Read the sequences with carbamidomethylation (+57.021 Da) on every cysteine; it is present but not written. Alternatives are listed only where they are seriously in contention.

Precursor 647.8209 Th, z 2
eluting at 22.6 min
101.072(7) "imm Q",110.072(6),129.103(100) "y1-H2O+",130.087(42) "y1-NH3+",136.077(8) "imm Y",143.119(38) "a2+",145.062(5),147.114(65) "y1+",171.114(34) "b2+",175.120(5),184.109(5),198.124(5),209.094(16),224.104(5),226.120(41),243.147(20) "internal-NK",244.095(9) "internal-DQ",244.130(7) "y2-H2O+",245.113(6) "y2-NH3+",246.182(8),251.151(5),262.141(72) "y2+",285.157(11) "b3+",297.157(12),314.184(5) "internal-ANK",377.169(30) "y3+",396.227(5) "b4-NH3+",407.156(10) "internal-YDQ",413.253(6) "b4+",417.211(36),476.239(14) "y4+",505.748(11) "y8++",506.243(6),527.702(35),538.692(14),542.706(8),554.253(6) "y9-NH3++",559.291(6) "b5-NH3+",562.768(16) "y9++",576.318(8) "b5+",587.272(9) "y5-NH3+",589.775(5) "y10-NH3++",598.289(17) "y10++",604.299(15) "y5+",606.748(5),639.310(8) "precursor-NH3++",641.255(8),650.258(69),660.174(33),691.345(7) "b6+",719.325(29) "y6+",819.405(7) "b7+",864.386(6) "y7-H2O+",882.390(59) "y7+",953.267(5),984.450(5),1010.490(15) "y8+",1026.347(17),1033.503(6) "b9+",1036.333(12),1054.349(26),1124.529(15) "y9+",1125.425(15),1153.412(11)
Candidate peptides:
* VANKYDQVDDK, probability 99%
Mods: none | Calculated mass: 1293.6201 Da | Precursor mass error: +5.5 ppm | Explained intensity: 64% | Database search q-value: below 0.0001 | Source protein: 1-phosphatidylinositol 4-kinase (STT4, A0A1D8PTE0) | Location: 296-306

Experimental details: Sample origin: Candida albicans. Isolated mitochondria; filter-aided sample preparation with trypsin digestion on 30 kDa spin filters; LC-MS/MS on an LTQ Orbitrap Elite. Protein cleavage by trypsin. Instrument: LTQ Orbitrap Elite (fragmentation by HCD).